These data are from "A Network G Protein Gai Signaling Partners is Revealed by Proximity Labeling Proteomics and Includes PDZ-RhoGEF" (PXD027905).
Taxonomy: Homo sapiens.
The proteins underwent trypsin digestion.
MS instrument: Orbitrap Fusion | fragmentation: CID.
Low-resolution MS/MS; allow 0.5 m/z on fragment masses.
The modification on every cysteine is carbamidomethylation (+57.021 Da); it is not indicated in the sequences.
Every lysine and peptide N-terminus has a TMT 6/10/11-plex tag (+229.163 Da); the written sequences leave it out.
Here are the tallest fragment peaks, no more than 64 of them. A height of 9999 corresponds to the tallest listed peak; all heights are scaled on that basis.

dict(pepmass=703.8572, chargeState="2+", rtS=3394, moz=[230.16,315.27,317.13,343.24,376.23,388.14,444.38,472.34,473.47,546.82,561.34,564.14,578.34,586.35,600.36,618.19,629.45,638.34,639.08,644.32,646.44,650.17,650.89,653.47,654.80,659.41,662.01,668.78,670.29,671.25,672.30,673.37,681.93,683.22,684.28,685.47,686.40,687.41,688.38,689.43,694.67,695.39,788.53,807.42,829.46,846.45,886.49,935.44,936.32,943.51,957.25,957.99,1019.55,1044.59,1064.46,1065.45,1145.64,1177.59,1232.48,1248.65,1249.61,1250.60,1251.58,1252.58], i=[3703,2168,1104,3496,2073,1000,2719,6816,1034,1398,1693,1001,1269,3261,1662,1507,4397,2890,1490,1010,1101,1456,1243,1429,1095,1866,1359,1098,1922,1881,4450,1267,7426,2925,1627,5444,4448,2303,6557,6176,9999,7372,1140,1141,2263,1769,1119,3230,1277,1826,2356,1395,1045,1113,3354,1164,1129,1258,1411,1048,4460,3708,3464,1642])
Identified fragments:
578.34,y6
935.44,y9 +NDQ
1064.46,y10 +E
343.24,b1 +L
472.34,b2 +E
586.35,b3 +N
829.46,b5 +DQ
886.49,b6 +G
943.51,b7 +G
1044.59,b8 +T
1145.64,b9 +T
1232.48,b10 +S
315.27,a1
444.38,a2
694.67,prec-H2O++
473.47,b2 iso1
936.32,y9 iso1
1065.45,y10 iso1
Top hit: LENDQGGTTSR, probability 0.99
PTMs: only the fixed ones
Error: -0.1 ppm
Observed mass: 1405.700 Da